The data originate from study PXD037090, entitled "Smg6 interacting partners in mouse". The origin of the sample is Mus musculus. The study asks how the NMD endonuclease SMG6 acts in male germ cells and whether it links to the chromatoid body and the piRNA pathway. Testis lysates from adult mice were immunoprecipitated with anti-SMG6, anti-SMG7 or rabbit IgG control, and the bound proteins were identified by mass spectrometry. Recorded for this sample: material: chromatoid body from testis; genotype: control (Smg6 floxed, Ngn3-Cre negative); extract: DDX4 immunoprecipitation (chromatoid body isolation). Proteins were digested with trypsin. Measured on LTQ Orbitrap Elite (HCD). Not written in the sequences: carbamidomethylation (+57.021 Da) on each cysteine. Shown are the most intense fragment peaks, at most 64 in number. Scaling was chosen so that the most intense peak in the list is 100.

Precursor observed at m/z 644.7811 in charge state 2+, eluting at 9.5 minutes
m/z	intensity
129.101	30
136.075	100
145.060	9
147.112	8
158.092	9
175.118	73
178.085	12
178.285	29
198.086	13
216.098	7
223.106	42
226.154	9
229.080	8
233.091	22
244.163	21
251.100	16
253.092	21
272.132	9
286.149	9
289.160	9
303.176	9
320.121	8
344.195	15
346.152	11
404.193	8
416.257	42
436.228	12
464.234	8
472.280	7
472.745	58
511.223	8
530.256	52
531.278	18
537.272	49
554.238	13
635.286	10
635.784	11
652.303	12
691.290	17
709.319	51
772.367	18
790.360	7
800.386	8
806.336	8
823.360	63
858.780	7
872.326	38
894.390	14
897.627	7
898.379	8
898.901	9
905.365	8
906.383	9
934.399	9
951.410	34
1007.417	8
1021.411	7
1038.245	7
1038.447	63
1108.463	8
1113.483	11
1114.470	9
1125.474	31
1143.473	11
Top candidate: YSSGANGDTFNR - high
PTMs: none
Formula: C53H77N17O21
Share of listed intensity explained: 56%
Bond coverage: 11 of 11
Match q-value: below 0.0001
Taxon: Mus musculus
Observed mass: 1287.548 Da
Order not fixed by the main ion series: none
Marked peaks:
175.118,y1
289.160,y2
436.228,y3
537.272,y4
652.303,y5
709.319,y6
823.360,y7
894.390,y8
951.410,y9
1038.447,y10
1125.474,y11
251.100,b2
158.092,y1-NH3
272.132,y2-NH3
635.286,y5-NH3
346.152,y6-H2O(2+)
806.336,y7-NH3
934.399,y9-NH3
1021.411,y10-NH3
511.223,y10-NH3(2+)
1108.463,y11-NH3
554.238,y11-H2O(2+)
233.091,b2-H2O
320.121,b3-H2O
223.106,a2
145.060,int. SG
198.086,int. SGA-H2O
216.098,int. SGA
136.075,imm Y